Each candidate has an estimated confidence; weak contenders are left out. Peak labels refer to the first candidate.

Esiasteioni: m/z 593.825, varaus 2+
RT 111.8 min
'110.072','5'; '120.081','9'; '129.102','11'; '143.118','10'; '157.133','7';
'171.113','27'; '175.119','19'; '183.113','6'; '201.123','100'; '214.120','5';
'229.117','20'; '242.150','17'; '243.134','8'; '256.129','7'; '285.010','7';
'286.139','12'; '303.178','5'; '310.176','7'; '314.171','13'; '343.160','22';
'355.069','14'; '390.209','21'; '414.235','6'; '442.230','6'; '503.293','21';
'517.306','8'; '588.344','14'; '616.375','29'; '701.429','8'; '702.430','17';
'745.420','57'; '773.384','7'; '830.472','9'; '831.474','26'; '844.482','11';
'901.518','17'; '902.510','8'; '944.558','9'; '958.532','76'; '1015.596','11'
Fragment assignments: 175.119 is y1, 303.178 is y2, 390.209 is y3, 503.293 is y4, 616.375 is y5, 745.420 is y6, 844.482 is y7, 901.518 is y8, 958.532 is y9, 229.117 is b2, 286.139 is b3, 343.160 is b4, 442.230 is b5, 414.235 is y7-NH3++, 201.123 is a2, 143.118 is int. LG-CO, 171.113 is int. LG, 214.120 is int. GGV, 243.134 is int. EL
Leading candidate: DLGGVELLSQR (0.99)
Formula: C50H87N15O18; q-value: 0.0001; Order not shown by the fragments: D1-L2

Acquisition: The peptides come from proteins digested with trypsin. Mass spectrometer: Q Exactive.